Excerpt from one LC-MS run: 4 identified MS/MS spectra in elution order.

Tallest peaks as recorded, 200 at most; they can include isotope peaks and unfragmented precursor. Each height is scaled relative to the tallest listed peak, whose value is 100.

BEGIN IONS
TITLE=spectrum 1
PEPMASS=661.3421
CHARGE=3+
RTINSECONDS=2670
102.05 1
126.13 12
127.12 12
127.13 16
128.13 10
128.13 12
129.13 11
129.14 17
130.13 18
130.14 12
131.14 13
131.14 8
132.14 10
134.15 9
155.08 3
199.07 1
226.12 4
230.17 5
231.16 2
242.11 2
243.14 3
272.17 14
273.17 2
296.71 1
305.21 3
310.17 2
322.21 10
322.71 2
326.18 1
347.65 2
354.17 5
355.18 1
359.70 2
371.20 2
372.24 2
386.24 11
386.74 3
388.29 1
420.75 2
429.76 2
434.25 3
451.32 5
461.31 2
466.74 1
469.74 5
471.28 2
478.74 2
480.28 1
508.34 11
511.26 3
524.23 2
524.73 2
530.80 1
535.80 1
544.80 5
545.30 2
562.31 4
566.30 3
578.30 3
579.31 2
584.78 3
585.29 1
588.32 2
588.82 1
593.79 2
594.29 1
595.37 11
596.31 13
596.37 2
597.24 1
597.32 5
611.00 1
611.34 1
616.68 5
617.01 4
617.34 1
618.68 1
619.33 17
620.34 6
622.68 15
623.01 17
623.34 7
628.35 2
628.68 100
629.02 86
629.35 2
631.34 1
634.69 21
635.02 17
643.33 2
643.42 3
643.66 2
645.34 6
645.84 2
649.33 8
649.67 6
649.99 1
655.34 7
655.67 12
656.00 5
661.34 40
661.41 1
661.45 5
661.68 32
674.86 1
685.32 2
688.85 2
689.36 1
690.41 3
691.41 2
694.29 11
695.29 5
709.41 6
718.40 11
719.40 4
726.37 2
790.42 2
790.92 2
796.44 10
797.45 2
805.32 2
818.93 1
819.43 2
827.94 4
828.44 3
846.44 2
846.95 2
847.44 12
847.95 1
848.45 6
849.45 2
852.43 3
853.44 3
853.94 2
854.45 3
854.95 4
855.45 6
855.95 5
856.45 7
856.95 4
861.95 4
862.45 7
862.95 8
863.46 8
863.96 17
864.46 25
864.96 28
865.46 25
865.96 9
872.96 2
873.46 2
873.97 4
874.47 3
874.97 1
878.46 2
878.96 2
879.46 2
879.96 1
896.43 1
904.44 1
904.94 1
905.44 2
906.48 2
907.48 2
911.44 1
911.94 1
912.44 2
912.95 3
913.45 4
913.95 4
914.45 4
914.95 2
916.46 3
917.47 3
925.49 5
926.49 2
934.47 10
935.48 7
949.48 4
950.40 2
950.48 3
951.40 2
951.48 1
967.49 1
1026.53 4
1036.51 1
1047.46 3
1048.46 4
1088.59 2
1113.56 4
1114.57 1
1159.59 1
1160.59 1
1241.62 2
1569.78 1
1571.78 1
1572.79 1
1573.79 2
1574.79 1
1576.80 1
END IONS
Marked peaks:
mz,ion
451.32,y1
508.34,y2
595.37,y3
709.41,y4
796.44,y5
925.49,y6
1026.53,y7
1113.56,y8
1241.62,y9
461.31,b1
231.16,b1++
371.20,b3++
478.74,b5++
593.79,b7++
907.48,y6-H2O
643.42,b3-H3PO4
322.21,b3-H3PO4++
852.43,b4-NH3
386.24,b4-H3PO4++
429.76,b5-H3PO4++
469.74,b5-H2O++
480.28,b6-H3PO4++
1088.59,b7-H3PO4
544.80,b7-H3PO4++
584.78,b7-H2O++
588.32,b8-H3PO4++
645.34,b9-H3PO4++
685.32,b9-H2O++
688.85,b10-H3PO4++
628.68,parent-H3PO4+++
655.34,parent-H2O+++
655.67,parent-NH3+++
661.34,parent+++
102.05,immonium E
305.21,cleaved tag
126.13,tag reporter
127.12,tag reporter
127.13,tag reporter
128.13,tag reporter
128.13,tag reporter
129.13,tag reporter
129.14,tag reporter
130.13,tag reporter
130.14,tag reporter
131.14,tag reporter
131.14,tag reporter
132.14,tag reporter
134.15,tag reporter
322.71,b3-H3PO4++ iso1
386.74,b4-H3PO4++ iso1
545.30,b7-H3PO4++ iso1
585.29,b7-H2O++ iso1
588.82,b8-H3PO4++ iso1
594.29,b7++ iso1
596.37,y3 iso1
629.02,parent-H3PO4+++ iso1
629.35,parent-H3PO4+++ iso2
645.84,b9-H3PO4++ iso1
656.00,parent-NH3+++ iso1
661.68,parent+++ iso1
689.36,b10-H3PO4++ iso1
797.45,y5 iso1
853.44,b4-NH3 iso1
854.45,b4-NH3 iso2
926.49,y6 iso1
1114.57,y8 iso1
Match: [TMTpro]-RLS[Phospho]QSTESNSGK[TMTpro]
Assignment confidence: very strong
Mass error: -4.1 ppm | Order not fixed by the main ion series: L2-S3

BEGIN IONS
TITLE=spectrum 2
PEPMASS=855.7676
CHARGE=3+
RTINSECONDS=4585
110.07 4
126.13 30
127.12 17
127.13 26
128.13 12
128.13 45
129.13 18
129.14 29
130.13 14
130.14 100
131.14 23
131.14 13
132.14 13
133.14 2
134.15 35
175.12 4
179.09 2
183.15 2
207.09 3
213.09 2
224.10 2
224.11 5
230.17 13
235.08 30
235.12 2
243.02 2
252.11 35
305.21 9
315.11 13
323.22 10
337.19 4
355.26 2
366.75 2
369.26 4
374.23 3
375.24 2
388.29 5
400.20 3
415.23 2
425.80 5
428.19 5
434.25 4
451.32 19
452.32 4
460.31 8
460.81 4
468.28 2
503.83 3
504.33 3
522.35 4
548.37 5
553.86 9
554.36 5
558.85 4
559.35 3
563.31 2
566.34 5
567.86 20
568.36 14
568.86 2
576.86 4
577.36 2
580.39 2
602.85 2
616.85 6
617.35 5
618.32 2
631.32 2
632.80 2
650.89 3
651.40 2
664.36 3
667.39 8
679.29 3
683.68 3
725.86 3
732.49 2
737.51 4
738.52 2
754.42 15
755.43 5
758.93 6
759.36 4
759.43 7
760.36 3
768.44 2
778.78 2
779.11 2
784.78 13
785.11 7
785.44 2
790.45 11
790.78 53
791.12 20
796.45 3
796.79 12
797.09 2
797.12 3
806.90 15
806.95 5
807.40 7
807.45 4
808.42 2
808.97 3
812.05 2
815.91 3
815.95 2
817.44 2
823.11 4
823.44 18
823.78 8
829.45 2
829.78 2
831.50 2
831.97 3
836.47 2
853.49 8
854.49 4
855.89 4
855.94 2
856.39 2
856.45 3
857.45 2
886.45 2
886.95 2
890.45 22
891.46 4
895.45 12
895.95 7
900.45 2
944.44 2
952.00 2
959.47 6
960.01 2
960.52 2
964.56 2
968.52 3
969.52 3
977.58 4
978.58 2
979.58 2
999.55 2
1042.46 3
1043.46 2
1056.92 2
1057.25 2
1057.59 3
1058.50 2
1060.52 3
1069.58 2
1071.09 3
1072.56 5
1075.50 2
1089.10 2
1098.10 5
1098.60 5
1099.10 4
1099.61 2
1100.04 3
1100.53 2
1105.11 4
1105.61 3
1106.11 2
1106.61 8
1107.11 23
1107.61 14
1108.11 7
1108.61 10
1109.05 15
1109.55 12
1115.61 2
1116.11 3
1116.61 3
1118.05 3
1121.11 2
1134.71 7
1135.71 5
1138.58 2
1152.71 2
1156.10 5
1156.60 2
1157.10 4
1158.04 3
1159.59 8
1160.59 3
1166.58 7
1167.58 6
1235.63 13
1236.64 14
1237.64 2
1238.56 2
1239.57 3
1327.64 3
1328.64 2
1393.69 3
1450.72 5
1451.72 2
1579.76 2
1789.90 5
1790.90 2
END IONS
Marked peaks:
mz,ion
451.32,y1
566.34,y2
667.39,y3
754.42,y4
853.49,y5
968.52,y6
737.51,b1
369.26,b1++
425.80,b2++
616.85,b5++
1138.58,y8-H3PO4
1235.63,y9-H3PO4
618.32,y9-H3PO4++
1450.72,y11-H3PO4
725.86,y11-H3PO4++
460.31,b3-H3PO4++
503.83,b4-H3PO4++
1134.71,b5-H3PO4
567.86,b5-H3PO4++
1579.76,b8-H2O
823.11,parent-H3PO4+++
305.21,cleaved tag
126.13,tag reporter
127.12,tag reporter
127.13,tag reporter
128.13,tag reporter
128.13,tag reporter
129.13,tag reporter
129.14,tag reporter
130.13,tag reporter
130.14,tag reporter
131.14,tag reporter
131.14,tag reporter
132.14,tag reporter
133.14,tag reporter
134.15,tag reporter
452.32,y1 iso1
460.81,b3-H3PO4++ iso1
504.33,b4-H3PO4++ iso1
568.36,b5-H3PO4++ iso1
568.86,b5-H3PO4++ iso2
617.35,b5++ iso1
738.52,b1 iso1
755.43,y4 iso1
854.49,y5 iso1
969.52,y6 iso1
1135.71,b5-H3PO4 iso1
1236.64,y9-H3PO4 iso1
1237.64,y9-H3PO4 iso2
1451.72,y11-H3PO4 iso1
Match: [TMTpro]-K[TMTpro]LS[Phospho]SQPS[Phospho]TDVSTDK[TMTpro]
Assignment confidence: strong
Alternative assignments: [TMTpro]-K[TMTpro]LS[Phospho]SQPST[Phospho]DVSTDK[TMTpro] (very weak)
Positional isomers that this scan does not fully resolve.
Mass error: -5.8 ppm | Order not fixed by the main ion series: S3-Q5, P6-T8

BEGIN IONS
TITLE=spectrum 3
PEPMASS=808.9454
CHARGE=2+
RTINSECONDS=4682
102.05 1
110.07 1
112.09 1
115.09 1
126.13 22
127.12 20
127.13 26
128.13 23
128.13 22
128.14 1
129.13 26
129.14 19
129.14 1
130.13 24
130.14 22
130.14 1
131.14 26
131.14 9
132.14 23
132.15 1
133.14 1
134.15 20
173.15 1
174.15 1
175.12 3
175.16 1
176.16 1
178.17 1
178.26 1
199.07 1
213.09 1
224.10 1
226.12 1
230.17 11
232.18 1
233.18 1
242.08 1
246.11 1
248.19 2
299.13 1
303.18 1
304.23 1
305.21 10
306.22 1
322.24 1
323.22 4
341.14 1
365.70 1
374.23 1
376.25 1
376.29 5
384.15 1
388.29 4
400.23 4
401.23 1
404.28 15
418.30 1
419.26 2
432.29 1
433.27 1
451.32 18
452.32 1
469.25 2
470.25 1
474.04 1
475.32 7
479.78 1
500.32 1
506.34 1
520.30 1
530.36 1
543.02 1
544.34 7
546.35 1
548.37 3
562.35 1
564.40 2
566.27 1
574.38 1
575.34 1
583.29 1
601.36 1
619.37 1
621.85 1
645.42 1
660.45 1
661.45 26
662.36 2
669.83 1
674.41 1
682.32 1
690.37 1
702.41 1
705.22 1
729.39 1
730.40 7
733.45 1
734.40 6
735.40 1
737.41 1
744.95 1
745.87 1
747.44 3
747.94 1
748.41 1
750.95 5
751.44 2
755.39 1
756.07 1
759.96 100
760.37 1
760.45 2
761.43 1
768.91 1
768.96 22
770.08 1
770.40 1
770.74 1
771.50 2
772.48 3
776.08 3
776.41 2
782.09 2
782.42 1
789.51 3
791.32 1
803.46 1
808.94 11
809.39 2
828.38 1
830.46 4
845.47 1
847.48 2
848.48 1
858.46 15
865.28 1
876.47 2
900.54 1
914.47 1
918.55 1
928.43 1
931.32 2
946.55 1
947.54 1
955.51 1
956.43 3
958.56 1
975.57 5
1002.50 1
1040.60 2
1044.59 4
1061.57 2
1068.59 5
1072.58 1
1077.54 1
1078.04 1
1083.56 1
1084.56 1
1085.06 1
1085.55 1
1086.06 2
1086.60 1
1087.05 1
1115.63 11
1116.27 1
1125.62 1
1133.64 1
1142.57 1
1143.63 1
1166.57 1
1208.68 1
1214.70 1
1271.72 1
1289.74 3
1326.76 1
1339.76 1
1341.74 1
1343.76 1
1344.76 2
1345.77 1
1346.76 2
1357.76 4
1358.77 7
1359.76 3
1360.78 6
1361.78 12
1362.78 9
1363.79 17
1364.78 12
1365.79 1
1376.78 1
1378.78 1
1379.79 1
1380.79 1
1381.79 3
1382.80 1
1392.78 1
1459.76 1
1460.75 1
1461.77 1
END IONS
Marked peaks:
mz,ion
451.32,y1
564.40,y2
661.45,y3
789.51,y4
918.55,y5
975.57,y6
1142.57,y7
404.28,b1
475.32,b2
828.38,b5
956.43,b6
1166.57,b8
771.50,y4-H2O
772.48,y4-NH3
900.54,y5-H2O
1044.59,y7-H3PO4
1115.63,y8-H3PO4
544.34,b3-H3PO4
601.36,b4-H3PO4
730.40,b5-H3PO4
858.46,b6-H3PO4
955.51,b7-H3PO4
1068.59,b8-H3PO4
376.29,a1
928.43,a6
759.96,parent-H3PO4++
808.94,parent++
226.12,int QP
102.05,immonium E
305.21,cleaved tag
126.13,tag reporter
127.12,tag reporter
127.13,tag reporter
128.13,tag reporter
128.13,tag reporter
128.14,tag reporter
129.13,tag reporter
129.14,tag reporter
129.14,tag reporter
130.13,tag reporter
130.14,tag reporter
130.14,tag reporter
131.14,tag reporter
131.14,tag reporter
132.14,tag reporter
132.15,tag reporter
133.14,tag reporter
134.15,tag reporter
306.22,cleaved tag iso1
452.32,y1 iso1
760.45,parent-H3PO4++ iso1
Match: [TMTpro]-VAS[Phospho]GEQPLK[TMTpro]
Assignment confidence: strong
Mass error: -4.3 ppm | Order not fixed by the main ion series: none

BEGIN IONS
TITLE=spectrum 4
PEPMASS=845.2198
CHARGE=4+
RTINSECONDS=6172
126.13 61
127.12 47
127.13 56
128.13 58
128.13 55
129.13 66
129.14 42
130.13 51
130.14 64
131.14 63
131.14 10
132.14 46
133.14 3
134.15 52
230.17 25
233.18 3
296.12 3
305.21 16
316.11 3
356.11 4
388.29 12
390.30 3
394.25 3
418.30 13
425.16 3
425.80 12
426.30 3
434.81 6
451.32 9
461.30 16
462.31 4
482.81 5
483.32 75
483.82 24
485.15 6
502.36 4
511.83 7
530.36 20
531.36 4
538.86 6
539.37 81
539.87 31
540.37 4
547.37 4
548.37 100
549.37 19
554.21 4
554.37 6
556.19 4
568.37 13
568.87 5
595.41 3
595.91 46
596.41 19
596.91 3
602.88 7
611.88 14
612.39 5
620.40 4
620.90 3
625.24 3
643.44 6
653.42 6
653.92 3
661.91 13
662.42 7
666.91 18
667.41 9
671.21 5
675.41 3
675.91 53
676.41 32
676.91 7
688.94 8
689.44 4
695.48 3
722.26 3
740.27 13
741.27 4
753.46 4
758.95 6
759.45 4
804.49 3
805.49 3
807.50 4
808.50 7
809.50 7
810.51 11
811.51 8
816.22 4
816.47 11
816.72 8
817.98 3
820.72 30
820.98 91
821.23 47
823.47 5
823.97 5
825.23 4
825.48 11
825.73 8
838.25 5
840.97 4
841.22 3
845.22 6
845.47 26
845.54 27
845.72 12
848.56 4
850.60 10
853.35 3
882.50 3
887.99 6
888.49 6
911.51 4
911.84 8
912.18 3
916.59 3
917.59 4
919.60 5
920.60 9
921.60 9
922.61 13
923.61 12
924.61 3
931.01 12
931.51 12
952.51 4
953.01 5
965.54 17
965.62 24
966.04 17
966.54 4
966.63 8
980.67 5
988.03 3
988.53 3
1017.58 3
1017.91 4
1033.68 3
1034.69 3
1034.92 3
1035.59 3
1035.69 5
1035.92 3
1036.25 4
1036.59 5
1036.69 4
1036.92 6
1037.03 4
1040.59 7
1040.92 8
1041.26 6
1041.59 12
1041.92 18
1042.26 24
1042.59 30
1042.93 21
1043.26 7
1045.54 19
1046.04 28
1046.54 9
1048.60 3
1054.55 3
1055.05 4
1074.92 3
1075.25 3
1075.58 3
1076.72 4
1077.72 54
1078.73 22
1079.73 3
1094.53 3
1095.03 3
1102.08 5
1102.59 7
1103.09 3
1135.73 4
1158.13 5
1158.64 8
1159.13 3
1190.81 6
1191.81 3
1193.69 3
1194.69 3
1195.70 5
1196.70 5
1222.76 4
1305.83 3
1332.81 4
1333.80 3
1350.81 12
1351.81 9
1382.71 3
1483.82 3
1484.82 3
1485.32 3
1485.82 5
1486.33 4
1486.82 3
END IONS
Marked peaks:
mz,ion
451.32,y1
548.37,y2
980.67,y3
1077.72,y4
539.37,y4++
1190.81,y5
595.91,y5++
1305.83,y6
653.42,y6++
688.94,y7++
753.46,y8++
817.98,y9++
882.50,y10++
418.30,b1
850.60,b2
425.80,b2++
965.62,b3
483.32,b3++
511.83,b4++
1135.73,b5
568.37,b5++
1094.53,b14++
530.36,y2-H2O
965.54,y12-H2O++
1158.13,y16-H3PO4++
602.88,b6-H3PO4++
1332.81,b7-H3PO4
666.91,b7-H3PO4++
758.95,b9-H3PO4++
823.47,b10-H3PO4++
887.99,b11-H3PO4++
952.51,b12-H3PO4++
988.03,b13-H3PO4++
1045.54,b14-H3PO4++
1102.08,b15-H3PO4++
390.30,a1
820.72,parent-H3PO4++++
840.97,parent-NH3++++
845.22,parent++++
316.11,int EAD
643.44,int IPK[TMTpro]
305.21,cleaved tag
126.13,tag reporter
127.12,tag reporter
127.13,tag reporter
128.13,tag reporter
128.13,tag reporter
129.13,tag reporter
129.14,tag reporter
130.13,tag reporter
130.14,tag reporter
131.14,tag reporter
131.14,tag reporter
132.14,tag reporter
133.14,tag reporter
134.15,tag reporter
426.30,b2++ iso1
483.82,b3++ iso1
531.36,y2-H2O iso1
539.87,y4++ iso1
540.37,y4++ iso2
549.37,y2 iso1
568.87,b5++ iso1
596.41,y5++ iso1
596.91,y5++ iso2
653.92,y6++ iso1
667.41,b7-H3PO4++ iso1
689.44,y7++ iso1
759.45,b9-H3PO4++ iso1
820.98,parent-H3PO4++++ iso1
821.23,parent-H3PO4++++ iso2
823.97,b10-H3PO4++ iso1
841.22,parent-NH3++++ iso1
888.49,b11-H3PO4++ iso1
953.01,b12-H3PO4++ iso1
966.04,y12-H2O++ iso1
966.54,y12-H2O++ iso2
966.63,b3 iso1
988.53,b13-H3PO4++ iso1
1046.04,b14-H3PO4++ iso1
1046.54,b14-H3PO4++ iso2
1078.73,y4 iso1
1079.73,y4 iso2
1095.03,b14++ iso1
1102.59,b15-H3PO4++ iso1
1103.09,b15-H3PO4++ iso2
1158.64,y16-H3PO4++ iso1
1159.13,y16-H3PO4++ iso2
1191.81,y5 iso1
1333.80,b7-H3PO4 iso1
Match: [TMTpro]-LK[TMTpro]N[Deamidated]GLS[Phospho]QPSEEEADIPK[TMTpro]PK[TMTpro]
Assignment confidence: strong
Mass error: -4.0 ppm | Order not fixed by the main ion series: S6-S9

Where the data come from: Phosphoproteomics runs (pSer/pThr/pTyr) of TMT-labelled multiplexed samples, acquired in several TMT batches, each fractionated before LC-MS. The sample: fraction: 5. The peptides come from proteins digested with trypsin. Peptide fragmentation: HCD.